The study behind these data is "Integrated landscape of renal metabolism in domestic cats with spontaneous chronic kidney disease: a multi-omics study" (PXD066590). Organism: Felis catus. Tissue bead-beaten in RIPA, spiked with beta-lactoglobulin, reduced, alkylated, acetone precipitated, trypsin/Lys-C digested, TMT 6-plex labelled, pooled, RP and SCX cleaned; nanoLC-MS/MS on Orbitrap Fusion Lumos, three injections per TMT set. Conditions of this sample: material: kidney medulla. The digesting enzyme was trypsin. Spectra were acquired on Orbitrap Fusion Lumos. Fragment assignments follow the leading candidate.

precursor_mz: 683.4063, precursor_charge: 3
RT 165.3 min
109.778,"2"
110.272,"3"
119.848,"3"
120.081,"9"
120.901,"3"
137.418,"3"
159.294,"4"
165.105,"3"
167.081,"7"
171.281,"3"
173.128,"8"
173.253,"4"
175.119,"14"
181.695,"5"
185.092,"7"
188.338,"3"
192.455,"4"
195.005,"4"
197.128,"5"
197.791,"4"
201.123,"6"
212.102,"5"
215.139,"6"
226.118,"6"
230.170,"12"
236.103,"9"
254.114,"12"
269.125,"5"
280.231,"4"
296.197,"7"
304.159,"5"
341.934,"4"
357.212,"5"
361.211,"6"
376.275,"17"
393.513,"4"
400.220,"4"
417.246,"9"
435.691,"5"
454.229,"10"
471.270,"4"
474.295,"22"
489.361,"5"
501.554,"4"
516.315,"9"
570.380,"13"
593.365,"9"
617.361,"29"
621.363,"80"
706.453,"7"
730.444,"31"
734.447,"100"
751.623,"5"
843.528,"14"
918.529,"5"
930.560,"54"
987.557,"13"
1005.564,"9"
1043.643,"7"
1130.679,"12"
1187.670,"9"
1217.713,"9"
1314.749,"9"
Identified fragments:
175.119	y1+
304.159	y2+
417.246	y3+
516.315	y4+
617.361	y5+
730.444	y6+
843.528	y7+
930.560	y8+
1043.643	y9+
1130.679	y10+
1217.713	y11+
1314.749	y12+
361.211	b1+
474.295	b2+
621.363	b3+
734.447	b4+
918.529	b6+
1005.564	b7+
400.220	y3-NH3+
357.212	y6-NH3++
987.557	b7-H2O+
1187.670	b9-H2O+
593.365	a3+
706.453	a4+
167.081	internal-PS-H2O
173.128	internal-SI-CO
185.092	internal-PS
197.128	internal-LT-H2O
201.123	internal-SI
215.139	internal-LT
120.081	imm F
230.170	whole tag
Candidate: (tmt)-MIFIPSSISLLTVLER
Reliability: near certain
Other contenders: -
Calculated mass: 2047.1954 Da | Share of listed intensity explained: 76% | Bonds covered: 15 of 15 | Observed mass: 2047.197 Da | Residues whose order the peaks leave open: none